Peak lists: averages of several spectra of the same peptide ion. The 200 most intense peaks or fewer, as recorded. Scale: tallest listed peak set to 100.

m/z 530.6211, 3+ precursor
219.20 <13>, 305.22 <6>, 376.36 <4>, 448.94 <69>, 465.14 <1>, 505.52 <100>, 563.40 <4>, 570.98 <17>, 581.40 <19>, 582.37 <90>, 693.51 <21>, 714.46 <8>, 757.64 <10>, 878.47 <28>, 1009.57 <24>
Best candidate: [iTRAQ8plex]-ATDVDAMMK[iTRAQ8plex], high
Source protein: 3-oxoacyl-[acyl-carrier-protein] reductase, chloroplastic (At1g24360, P33207)
Location: 138-146
Organism: Arabidopsis thaliana
Order taken from the database: T2-M7, M8-K9
Matched peaks: 582.37: y2, 376.36: b1

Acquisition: Material from Arabidopsis thaliana was analysed. Ion dissociation was performed by CID. Low-resolution MS/MS; allow 0.5 m/z on fragment masses.